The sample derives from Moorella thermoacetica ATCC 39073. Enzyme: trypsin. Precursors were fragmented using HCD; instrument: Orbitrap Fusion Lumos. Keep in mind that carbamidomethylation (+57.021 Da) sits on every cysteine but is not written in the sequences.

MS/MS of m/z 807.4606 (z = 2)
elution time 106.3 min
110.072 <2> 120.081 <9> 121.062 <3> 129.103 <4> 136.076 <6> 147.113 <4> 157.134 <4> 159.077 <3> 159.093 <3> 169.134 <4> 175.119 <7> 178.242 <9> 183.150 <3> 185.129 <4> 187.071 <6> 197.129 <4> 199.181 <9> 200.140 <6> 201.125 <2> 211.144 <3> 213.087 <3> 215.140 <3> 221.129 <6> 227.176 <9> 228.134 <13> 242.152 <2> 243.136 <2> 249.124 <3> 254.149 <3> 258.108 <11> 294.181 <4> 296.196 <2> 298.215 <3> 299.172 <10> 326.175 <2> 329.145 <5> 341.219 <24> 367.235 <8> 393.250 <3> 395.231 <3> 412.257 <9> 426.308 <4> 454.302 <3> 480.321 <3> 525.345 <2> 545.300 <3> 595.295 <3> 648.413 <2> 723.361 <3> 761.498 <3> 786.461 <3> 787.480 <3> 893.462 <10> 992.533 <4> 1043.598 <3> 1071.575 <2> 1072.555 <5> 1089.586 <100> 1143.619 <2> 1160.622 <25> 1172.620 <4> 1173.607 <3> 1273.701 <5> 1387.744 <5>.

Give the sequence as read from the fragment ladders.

Precursor neutral mass is 1612.907 Da (m/z 807.4606, charge state 2+).

The y-ion series, read from the C-terminus, with a start of 19.018 (water plus a proton):
y1 175.119: +156.101 = R
y(n) 595.295: +420.176 = a gap (residues unknown)
y(n) 723.361: +128.066 = Q
y(n) 893.462: +170.101 = maybe A + V, or G + L/I; order not shown
y(n) 992.533: +99.071 = V
y(n) 1089.586: +97.053 = P
y(n) 1160.622: +71.036 = A
y(n) 1273.701: +113.079 = L/I
y(n) 1387.744: +114.043 = N
Step from the final y ion to the whole peptide (MH+): 226.17 = a gap consistent with L/I + L/I

With a proton (1.007) as the starting point, the b ladder from the N-terminus reads:
b2 227.176: +226.169 = a gap consistent with L/I + L/I
b3 341.219: +114.043 = N
b4 454.302: +113.083 = L/I
b5 525.345: +71.043 = A

From these steps alone: <gap 226.169>NLAPV<gap 170.101>Q<gap 420.176>R. Leu and Ile weigh the same, so both are written L.

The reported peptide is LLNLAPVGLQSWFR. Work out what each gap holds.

LL weighs 226.168, for the gap of 226.169.
GL weighs 170.106, for the gap of 170.101.
SWF weighs 420.180, for the gap of 420.176.
Its calculated mass is 1612.909 Da, and the precursor gives 1612.907.

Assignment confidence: very high
Peak labels:
mz,ion
175.119,y1
595.295,y4
723.361,y5
893.462,y7
992.533,y8
1089.586,y9
545.300,y9++
1160.622,y10
1273.701,y11
1387.744,y12
227.176,b2
341.219,b3
454.302,b4
525.345,b5
1071.575,y9-H2O
1072.555,y9-NH3
199.181,a2
426.308,a4
157.134,internal-LA-CO
169.134,internal-PV-CO
185.129,internal-LA
197.129,internal-PV
200.140,internal-LN-CO
228.134,internal-LN
242.152,internal-LQ
254.149,internal-PVG
299.172,internal-NLA
367.235,internal-PVGL
412.257,internal-LNLA
120.081,imm. F
159.093,imm. W